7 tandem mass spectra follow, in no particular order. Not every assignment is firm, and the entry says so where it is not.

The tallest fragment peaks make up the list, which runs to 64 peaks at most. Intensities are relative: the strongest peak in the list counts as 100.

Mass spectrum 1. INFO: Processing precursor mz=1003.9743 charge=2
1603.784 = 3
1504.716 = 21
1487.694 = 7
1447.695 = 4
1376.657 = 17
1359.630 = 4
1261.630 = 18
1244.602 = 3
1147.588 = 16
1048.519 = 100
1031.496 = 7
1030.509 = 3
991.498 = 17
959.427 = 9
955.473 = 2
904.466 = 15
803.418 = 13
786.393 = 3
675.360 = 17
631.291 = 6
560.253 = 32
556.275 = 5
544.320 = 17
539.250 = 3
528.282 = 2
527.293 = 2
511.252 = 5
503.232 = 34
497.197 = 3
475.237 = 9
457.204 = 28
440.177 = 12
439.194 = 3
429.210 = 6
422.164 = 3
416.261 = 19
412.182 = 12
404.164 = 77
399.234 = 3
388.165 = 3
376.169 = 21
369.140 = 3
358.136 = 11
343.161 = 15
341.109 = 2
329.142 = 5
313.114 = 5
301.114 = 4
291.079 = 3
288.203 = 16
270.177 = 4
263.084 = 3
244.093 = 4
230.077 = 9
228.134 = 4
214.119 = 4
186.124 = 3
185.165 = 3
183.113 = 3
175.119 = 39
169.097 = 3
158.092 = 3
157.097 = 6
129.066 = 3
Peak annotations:
m/z 175.119: y1 +R
m/z 288.203: y2 +I
m/z 416.261: y3 +Q
m/z 544.320: y4 +Q
m/z 675.360: y5 +M
m/z 803.418: y6 +Q
m/z 904.466: y7 +T
m/z 991.498: y8 +S
m/z 1048.519: y9 +G
m/z 1147.588: y10 +V
m/z 1261.630: y11 +N
m/z 1376.657: y12 +D
m/z 1447.695: y13 +A
m/z 1504.716: y14 +G
m/z 1603.784: y15 +V
m/z 291.079: b2 +C[Pyro-carbamidomethyl]F
m/z 404.164: b3 +I
m/z 503.232: b4 +V
m/z 560.253: b5 +G
m/z 631.291: b6 +A
m/z 959.427: b9 +DNV
m/z 158.092: y1-NH3
m/z 399.234: y3-NH3
m/z 527.293: y4-NH3
m/z 786.393: y6-NH3
m/z 1030.509: y9-H2O
m/z 1031.496: y9-NH3
m/z 1244.602: y11-NH3
m/z 1359.630: y12-NH3
m/z 1487.694: y14-NH3
m/z 263.084: a2
m/z 376.169: a3
m/z 475.237: a4
m/z 129.066: internal GA
m/z 157.097: internal VG
m/z 186.124: internal NV-CO
m/z 214.119: internal NV
m/z 228.134: internal VGA
m/z 230.077: internal DN
m/z 244.093: internal GAD
m/z 301.114: internal ADN
m/z 329.142: internal DNV
m/z 343.161: internal VGAD
m/z 358.136: internal GADN
m/z 388.165: internal QMQ
Interpretation: C[Pyro-carbamidomethyl]FIVGADNVGSTQMQQIR, 0.75

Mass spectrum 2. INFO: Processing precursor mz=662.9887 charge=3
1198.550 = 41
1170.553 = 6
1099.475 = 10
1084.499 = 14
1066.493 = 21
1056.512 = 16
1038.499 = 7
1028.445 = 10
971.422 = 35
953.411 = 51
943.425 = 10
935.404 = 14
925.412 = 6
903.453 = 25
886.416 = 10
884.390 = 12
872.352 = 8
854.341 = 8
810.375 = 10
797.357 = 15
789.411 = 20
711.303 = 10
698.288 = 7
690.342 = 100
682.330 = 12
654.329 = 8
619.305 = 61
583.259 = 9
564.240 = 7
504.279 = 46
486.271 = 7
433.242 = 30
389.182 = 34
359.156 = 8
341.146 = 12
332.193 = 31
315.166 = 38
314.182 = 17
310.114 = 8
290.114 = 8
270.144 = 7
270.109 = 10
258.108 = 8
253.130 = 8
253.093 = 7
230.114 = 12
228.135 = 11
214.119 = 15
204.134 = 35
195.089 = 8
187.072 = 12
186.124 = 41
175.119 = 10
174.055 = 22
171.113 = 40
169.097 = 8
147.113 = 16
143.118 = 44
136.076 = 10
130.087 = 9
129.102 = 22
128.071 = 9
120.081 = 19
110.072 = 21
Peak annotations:
m/z 147.113: y1 +K
m/z 204.134: y2 +G
m/z 332.193: y3 +Q
m/z 433.242: y4 +T
m/z 504.279: y5 +A
m/z 619.305: y6 +D
m/z 690.342: y7 +A
m/z 789.411: y8 +V
m/z 903.453: y9 +N
m/z 171.113: b2 +VA
m/z 389.182: b3 +W[Dioxidation]
m/z 682.330: b6 +VGH
m/z 797.357: b7 +D
m/z 884.390: b8 +S
m/z 971.422: b9 +S
m/z 1084.499: b10 +I
m/z 1198.550: b11 +N
m/z 129.102: y1-H2O
m/z 130.087: y1-NH3
m/z 186.124: y2-H2O
m/z 314.182: y3-H2O
m/z 315.166: y3-NH3
m/z 486.271: y5-H2O
m/z 953.411: b9-H2O
m/z 1066.493: b10-H2O
m/z 143.118: a2
m/z 943.425: a9
m/z 1056.512: a10
m/z 1170.553: a11
m/z 187.072: internal AD
m/z 195.089: internal GH
m/z 214.119: internal NV
m/z 228.135: internal IN
m/z 230.114: internal TQ
m/z 253.093: internal HD
m/z 258.108: internal ADA
m/z 290.114: internal AW[Dioxidation]
m/z 310.114: internal GHD
m/z 359.156: internal ADAT
m/z 110.072: imm(H)
Interpretation: VAW[Dioxidation]VGHDSSINVADATQGK, 0.90
Mods: dioxidation on W3
Monoisotopic mass: 1985.9443 Da
Backbone bonds with an ion: 15 of 18
Species: Spodoptera frugiperda

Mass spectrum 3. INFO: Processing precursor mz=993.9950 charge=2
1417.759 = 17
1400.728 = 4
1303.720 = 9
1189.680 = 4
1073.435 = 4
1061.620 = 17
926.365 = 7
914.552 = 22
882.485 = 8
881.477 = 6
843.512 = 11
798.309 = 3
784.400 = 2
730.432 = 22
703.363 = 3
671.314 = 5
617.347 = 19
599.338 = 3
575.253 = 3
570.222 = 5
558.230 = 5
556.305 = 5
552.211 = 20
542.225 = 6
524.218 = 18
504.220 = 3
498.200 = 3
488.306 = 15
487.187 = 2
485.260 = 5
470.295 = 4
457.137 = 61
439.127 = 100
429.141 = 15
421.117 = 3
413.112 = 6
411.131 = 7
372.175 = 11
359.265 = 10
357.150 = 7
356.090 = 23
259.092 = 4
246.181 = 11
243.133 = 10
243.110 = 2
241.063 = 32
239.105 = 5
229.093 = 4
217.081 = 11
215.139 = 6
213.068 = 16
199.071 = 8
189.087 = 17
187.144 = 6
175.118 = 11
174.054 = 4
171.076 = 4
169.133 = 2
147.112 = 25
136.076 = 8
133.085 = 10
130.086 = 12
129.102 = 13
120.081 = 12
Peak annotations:
m/z 147.112: y1 +K
m/z 246.181: y2 +V
m/z 359.265: y3 +L
m/z 488.306: y4 +E
m/z 617.347: y5 +E
m/z 730.432: y6 +L
m/z 843.512: y7 +L
m/z 914.552: y8 +A
m/z 1061.620: y9 +F
m/z 1189.680: y10 +Q
m/z 1303.720: y11 +N
m/z 1417.759: y12 +N
m/z 241.063: b2 +C[Pyro-carbamidomethyl]P
m/z 356.090: b3 +D
m/z 457.137: b4 +T
m/z 570.222: b5 +I
m/z 798.309: b7 +NN
m/z 926.365: b8 +Q
m/z 1073.435: b9 +F
m/z 129.102: y1-H2O
m/z 130.086: y1-NH3
m/z 470.295: y4-H2O
m/z 599.338: y5-H2O
m/z 1400.728: y12-NH3
m/z 439.127: b4-H2O
m/z 552.211: b5-H2O
m/z 213.068: a2
m/z 429.141: a4
m/z 542.225: a5
m/z 187.144: internal TI-CO
m/z 189.087: internal DT-CO
m/z 199.071: internal DT-H2O
m/z 215.139: internal TI
m/z 217.081: internal DT
m/z 229.093: internal NN
m/z 243.110: internal NQ
m/z 243.133: internal LE
m/z 259.092: internal EE
m/z 357.150: internal NNQ
m/z 372.175: internal LEE
m/z 485.260: internal LLEE
m/z 504.220: internal NNQF
m/z 120.081: imm(F)
Interpretation: C[Pyro-carbamidomethyl]PDTINNQFALLEELVK, 0.75

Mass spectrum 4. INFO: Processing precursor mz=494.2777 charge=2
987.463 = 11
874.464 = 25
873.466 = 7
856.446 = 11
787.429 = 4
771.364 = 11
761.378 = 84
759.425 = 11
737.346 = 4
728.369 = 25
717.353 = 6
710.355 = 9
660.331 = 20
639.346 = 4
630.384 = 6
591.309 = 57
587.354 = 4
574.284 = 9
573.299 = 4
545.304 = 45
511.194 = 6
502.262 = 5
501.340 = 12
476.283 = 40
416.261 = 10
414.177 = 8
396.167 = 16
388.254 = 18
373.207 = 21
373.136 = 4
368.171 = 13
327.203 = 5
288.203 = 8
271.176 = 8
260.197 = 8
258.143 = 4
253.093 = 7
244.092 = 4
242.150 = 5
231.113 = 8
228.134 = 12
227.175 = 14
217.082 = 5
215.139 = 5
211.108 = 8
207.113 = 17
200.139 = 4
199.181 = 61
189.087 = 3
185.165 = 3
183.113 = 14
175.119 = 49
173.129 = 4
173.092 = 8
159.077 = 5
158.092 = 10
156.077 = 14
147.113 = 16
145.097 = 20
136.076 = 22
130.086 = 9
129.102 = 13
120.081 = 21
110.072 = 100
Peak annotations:
m/z 175.119: y1 +R
m/z 288.203: y2 +L
m/z 416.261: y3 +Q
m/z 545.304: y4 +E
m/z 660.331: y5 +D
m/z 761.378: y6 +T
m/z 874.464: y7 +L
m/z 227.175: b2 +LL
m/z 158.092: y1-NH3
m/z 271.176: y2-NH3
m/z 856.446: y7-H2O
m/z 199.181: a2
m/z 373.136: internal DEQ
Interpretation: LLTDEQLR, 0.85; LLSEEQLR, 0.10
Mods: none
Monoisotopic mass: 986.5397 Da
Backbone bonds with an ion: 7 of 7

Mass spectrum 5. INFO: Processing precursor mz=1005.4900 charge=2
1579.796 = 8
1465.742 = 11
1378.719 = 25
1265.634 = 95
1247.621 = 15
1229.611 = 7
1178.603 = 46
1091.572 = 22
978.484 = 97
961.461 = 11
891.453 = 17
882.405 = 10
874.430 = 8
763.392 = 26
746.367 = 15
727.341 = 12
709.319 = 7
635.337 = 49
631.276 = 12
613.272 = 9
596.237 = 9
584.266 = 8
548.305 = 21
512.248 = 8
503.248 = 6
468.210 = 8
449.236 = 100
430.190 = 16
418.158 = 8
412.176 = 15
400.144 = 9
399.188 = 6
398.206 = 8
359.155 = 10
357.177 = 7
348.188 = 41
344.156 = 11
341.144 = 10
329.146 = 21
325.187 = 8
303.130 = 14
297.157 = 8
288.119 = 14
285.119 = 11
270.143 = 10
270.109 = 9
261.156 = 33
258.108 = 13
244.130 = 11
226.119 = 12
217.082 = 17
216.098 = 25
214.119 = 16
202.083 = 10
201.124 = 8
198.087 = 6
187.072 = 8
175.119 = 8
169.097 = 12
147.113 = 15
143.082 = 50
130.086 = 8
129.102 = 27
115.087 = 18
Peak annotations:
m/z 147.113: y1 +K
m/z 261.156: y2 +N
m/z 348.188: y3 +S
m/z 449.236: y4 +T
m/z 548.305: y5 +V
m/z 635.337: y6 +S
m/z 763.392: y7 +Q
m/z 891.453: y8 +Q
m/z 978.484: y9 +S
m/z 1091.572: y10 +I
m/z 1178.603: y11 +S
m/z 1265.634: y12 +S
m/z 1378.719: y13 +L
m/z 1465.742: y14 +S
m/z 1579.796: y15 +N
m/z 143.082: b2 +AA
m/z 214.119: b3 +A
m/z 329.146: b4 +D
m/z 430.190: b5 +T
m/z 129.102: y1-H2O
m/z 130.086: y1-NH3
m/z 244.130: y2-NH3
m/z 746.367: y7-NH3
m/z 874.430: y8-NH3
m/z 961.461: y9-NH3
m/z 1247.621: y12-H2O
m/z 115.087: a2
m/z 187.072: internal AD
m/z 198.087: internal TN-H2O
m/z 201.124: internal SL
m/z 202.083: internal NS
m/z 216.098: internal TN
m/z 217.082: internal DT
m/z 258.108: internal AAD
m/z 270.109: internal ADT-H2O
m/z 285.119: internal TNS-H2O
m/z 288.119: internal ADT
m/z 303.130: internal TNS
m/z 344.156: internal SQQ
m/z 359.155: internal AADT
m/z 418.158: internal DTNS
Interpretation: AAADTNSLSSISQQSVTSNK selected as M+1, 0.99
Mods: none
Monoisotopic mass: 2007.9709 Da
Backbone bonds with an ion: 18 of 19
Species: Spodoptera frugiperda

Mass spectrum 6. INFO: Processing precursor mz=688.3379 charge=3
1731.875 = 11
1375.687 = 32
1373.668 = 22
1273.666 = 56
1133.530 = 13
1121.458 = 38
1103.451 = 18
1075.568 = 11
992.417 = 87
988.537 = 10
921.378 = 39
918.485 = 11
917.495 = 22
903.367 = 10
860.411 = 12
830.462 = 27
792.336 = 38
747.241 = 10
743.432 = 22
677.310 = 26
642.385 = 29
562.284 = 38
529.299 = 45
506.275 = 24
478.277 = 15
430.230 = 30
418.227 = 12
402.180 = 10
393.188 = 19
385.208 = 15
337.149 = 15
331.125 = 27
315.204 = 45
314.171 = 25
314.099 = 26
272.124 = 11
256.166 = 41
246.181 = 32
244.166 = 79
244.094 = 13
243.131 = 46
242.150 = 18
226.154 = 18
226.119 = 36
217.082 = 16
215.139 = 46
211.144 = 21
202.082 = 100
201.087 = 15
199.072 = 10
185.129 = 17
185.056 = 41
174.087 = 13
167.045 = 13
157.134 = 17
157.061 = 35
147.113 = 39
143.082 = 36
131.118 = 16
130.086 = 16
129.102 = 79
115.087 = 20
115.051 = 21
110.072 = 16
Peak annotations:
m/z 147.113: y1 +K
m/z 244.166: y2 +P
m/z 315.204: y3 +A
m/z 430.230: y4 +D
m/z 529.299: y5 +V
m/z 642.385: y6 +I
m/z 743.432: y7 +T
m/z 830.462: y8 +S
m/z 917.495: y9 +S
m/z 988.537: y10 +A
m/z 1075.568: y11 +S
m/z 1273.666: y13 +PT
m/z 1731.875: y17
m/z 202.082: b2 +SN
m/z 331.125: b3 +E
m/z 129.102: y1-H2O
m/z 130.086: y1-NH3
m/z 226.154: y2-H2O
m/z 185.056: b2-NH3
m/z 314.099: b3-NH3
m/z 174.087: a2
Interpretation: SNESENKPTSASSTIVDAPK selected as M+1, 0.99
Mods: none
Monoisotopic mass: 2060.9862 Da
Backbone bonds with an ion: 14 of 19
Species: Spodoptera frugiperda

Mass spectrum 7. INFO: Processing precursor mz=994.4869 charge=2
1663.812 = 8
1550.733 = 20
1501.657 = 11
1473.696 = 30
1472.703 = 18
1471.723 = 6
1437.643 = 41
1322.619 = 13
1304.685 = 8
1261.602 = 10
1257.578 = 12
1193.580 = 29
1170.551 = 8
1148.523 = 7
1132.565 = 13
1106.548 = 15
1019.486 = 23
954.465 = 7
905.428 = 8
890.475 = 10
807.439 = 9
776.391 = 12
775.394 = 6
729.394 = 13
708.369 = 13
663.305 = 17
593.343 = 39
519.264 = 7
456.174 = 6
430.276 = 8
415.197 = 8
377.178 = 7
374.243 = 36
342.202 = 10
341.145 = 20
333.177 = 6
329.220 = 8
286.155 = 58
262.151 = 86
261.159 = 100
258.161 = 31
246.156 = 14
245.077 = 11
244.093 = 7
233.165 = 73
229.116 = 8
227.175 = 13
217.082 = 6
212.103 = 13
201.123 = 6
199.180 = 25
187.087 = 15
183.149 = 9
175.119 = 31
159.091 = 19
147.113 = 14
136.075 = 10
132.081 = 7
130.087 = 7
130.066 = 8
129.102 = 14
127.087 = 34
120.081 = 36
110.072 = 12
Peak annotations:
m/z 175.119: y1 +R
m/z 246.156: y2 +A
m/z 430.276: y4 +AI
m/z 593.343: y5 +Y
m/z 708.369: y6 +D
m/z 807.439: y7 +V
m/z 954.465: y8 +M[Oxidation]
m/z 1170.551: y10 +SE
m/z 1257.578: y11 +S
m/z 1501.657: y13 +DE
m/z 261.159: b2 +FI
m/z 374.243: b3 +L
m/z 890.475: y8-CH4SO
m/z 1106.548: y10-CH4SO
m/z 1193.580: y11-CH4SO
m/z 1322.619: y12-CH4SO
m/z 1437.643: y13-CH4SO
m/z 1550.733: y14-CH4SO
m/z 1663.812: y15-CH4SO
m/z 233.165: a2
m/z 342.202: internal LID
m/z 120.081: imm(F)
m/z 136.075: imm(Y)
Interpretation: FILIDESSEM[Oxidation]VDYAIAR, 0.99
Mods: oxidation on M10
Monoisotopic mass: 1986.9608 Da
Backbone bonds with an ion: 12 of 16
Peptide ends: one end was not made by the enzyme

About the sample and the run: Species listed for the study: Spodoptera frugiperda and Trichoplusia ni. Protease: trypsin. Where isotope peaks gave a fragment's charge, it was converted to its singly charged m/z.